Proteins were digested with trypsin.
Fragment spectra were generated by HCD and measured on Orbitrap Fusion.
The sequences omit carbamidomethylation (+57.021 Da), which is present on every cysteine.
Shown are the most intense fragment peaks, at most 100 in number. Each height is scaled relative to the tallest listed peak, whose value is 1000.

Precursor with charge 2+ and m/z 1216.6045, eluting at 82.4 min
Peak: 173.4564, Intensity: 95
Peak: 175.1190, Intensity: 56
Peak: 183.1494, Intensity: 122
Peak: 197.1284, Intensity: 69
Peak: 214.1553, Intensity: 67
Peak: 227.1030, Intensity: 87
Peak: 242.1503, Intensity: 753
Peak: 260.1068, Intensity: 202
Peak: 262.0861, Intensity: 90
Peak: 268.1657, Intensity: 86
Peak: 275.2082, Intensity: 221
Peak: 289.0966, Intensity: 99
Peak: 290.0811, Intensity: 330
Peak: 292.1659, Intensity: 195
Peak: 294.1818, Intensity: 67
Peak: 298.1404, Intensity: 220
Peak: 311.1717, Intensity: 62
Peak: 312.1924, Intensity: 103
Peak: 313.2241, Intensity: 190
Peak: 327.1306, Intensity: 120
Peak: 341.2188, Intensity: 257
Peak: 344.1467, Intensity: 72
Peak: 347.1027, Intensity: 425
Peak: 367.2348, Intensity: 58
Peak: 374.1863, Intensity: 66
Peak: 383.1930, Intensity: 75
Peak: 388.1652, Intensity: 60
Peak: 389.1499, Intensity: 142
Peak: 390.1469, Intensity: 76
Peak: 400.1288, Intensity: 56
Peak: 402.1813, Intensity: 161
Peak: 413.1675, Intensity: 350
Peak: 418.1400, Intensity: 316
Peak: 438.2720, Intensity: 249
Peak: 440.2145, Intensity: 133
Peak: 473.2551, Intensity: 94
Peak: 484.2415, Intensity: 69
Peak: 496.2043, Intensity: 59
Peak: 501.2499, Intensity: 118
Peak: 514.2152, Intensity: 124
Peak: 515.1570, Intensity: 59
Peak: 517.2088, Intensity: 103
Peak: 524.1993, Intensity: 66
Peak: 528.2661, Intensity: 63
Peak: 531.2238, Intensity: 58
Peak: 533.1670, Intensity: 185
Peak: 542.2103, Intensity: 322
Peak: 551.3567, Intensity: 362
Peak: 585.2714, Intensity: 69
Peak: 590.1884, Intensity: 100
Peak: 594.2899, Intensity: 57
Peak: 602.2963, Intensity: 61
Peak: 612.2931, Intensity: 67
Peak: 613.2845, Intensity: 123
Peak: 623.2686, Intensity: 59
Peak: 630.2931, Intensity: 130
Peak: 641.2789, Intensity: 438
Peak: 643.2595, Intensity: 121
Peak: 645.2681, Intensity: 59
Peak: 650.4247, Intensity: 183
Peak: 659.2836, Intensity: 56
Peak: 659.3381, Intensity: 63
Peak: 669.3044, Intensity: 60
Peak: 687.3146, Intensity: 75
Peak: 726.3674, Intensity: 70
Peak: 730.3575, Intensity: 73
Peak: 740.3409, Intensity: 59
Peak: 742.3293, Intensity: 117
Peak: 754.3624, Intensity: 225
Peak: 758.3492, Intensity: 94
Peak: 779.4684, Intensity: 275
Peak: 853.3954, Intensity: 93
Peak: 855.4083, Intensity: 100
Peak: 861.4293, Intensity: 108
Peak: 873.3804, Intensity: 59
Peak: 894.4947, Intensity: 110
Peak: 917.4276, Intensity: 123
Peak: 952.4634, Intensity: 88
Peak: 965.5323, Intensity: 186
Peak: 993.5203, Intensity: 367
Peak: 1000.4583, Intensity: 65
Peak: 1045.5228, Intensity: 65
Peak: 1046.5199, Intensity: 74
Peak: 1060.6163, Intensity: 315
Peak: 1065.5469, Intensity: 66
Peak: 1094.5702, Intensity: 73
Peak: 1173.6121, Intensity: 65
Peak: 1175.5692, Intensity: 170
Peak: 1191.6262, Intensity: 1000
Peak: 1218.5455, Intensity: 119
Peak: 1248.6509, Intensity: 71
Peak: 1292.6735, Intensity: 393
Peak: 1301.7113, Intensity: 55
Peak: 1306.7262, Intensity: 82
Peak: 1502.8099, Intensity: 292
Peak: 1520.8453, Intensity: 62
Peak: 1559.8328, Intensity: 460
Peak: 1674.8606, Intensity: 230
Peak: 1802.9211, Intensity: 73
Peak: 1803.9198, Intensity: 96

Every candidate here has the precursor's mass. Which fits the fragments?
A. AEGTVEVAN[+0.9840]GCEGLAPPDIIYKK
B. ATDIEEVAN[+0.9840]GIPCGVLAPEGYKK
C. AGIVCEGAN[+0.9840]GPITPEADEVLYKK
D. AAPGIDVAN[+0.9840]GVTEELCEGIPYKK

Answer: C
Count the b and y ions that match: 4 for A, 5 for B, 21 for C and 2 for D.

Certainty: 99%
Peak identities: y10 at 1191.6262 | b3 at 242.1503 | y14 at 1559.8328 | int. PEADEV at 641.2789 | int. CEG at 347.1027 | y11 at 1292.6735 | y4 at 551.3567 | int. PEAD at 413.1675 | int. PEADE at 542.2103 | int. CEGA at 418.1400 | y13 at 1502.8099 | y6 at 779.4684 | b4 at 341.2188 | y3 at 438.2720 | y15 at 1674.8606 | y2 at 275.2082 | int. PEA at 298.1404 | a4 at 313.2241 | y8 at 965.5323 | y5 at 650.4247 | int. VCE at 389.1499 | b6 at 630.2931 | b5 at 501.2499 | y7 at 894.4947 | int. PIT at 312.1924 | y17 13C at 1803.9198 | b8 at 758.3492 | a5 at 473.2551 | int. GPI at 268.1657 | int. N[+0.9840]GPI at 383.1930 | b7 at 687.3146 | y17 at 1802.9211 | y9 at 1094.5702 | a8 at 730.3575 | int. DEV at 344.1467 | a3 at 214.1553 | int. PIT-18 at 294.1818 | y10-18 at 1173.6121 | a6 at 602.2963 | b7-18 at 669.3044 | b9 at 873.3804 | b8-18 at 740.3409